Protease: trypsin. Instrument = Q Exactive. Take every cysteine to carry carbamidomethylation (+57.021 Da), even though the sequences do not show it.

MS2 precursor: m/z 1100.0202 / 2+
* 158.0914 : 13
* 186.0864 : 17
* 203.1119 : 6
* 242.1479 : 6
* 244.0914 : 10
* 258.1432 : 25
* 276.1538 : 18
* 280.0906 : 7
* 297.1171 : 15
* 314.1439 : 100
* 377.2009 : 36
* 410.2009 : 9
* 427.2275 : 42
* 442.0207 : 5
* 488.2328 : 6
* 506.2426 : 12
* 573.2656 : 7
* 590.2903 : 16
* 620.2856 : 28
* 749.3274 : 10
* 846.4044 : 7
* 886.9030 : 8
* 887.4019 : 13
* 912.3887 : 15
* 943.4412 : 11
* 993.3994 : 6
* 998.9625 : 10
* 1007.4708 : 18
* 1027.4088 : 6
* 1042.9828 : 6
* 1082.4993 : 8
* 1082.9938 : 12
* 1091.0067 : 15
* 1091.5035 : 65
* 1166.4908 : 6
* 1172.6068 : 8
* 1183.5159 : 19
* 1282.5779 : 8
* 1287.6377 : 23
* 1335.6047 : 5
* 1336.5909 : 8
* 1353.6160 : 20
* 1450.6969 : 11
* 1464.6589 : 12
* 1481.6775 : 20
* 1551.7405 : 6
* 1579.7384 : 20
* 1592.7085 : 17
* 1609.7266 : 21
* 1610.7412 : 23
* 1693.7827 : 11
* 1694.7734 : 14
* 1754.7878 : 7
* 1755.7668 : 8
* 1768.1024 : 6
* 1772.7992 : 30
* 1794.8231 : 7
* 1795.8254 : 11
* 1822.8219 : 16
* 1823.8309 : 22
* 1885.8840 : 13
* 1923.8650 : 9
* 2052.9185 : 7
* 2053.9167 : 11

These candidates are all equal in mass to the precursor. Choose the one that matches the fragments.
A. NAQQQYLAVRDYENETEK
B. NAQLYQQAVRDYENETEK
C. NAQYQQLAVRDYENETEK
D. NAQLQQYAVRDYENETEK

NAQLYQQAVRDYENETEK (B).

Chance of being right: 99%
Ions assigned: 158.0914 = a2 | 186.0864 = b2 | 242.1479 = int QL | 244.0914 = int EN | 258.1432 = y2-H2O | 276.1538 = y2 | 297.1171 = b3-NH3 | 314.1439 = b3 | 377.2009 = y3 | 410.2009 = b4-NH3 | 427.2275 = b4 | 488.2328 = y4-H2O | 506.2426 = y4 | 573.2656 = b5-NH3 | 590.2903 = b5 | 620.2856 = y5 | 749.3274 = y6 | 846.4044 = b7 | 886.9030 = y14^2 | 887.4019 = y14^2+i | 912.3887 = y7 | 943.4412 = y15^2 | 998.9625 = y16-NH3^2 | 1007.4708 = y16^2 | 1027.4088 = y8 | 1042.9828 = y17^2 | 1091.0067 = precursor-H2O^2 | 1091.5035 = precursor-NH3^2 | 1166.4908 = y9-NH3 | 1172.6068 = b10 | 1183.5159 = y9 | 1282.5779 = y10 | 1287.6377 = b11 | 1335.6047 = y11-H2O | 1336.5909 = y11-NH3 | 1353.6160 = y11 | 1450.6969 = b12 | 1464.6589 = y12-NH3 | 1481.6775 = y12 | 1551.7405 = a13 | 1579.7384 = b13 | 1592.7085 = y13-NH3 | 1609.7266 = y13 | 1610.7412 = y13+i | 1693.7827 = b14 | 1694.7734 = b14+i | 1754.7878 = y14-H2O | 1755.7668 = y14-NH3 | 1772.7992 = y14 | 1794.8231 = a15 | 1795.8254 = a15+i | 1822.8219 = b15 | 1823.8309 = b15+i | 1885.8840 = y15 | 1923.8650 = b16 | 2052.9185 = b17 | 2053.9167 = b17+i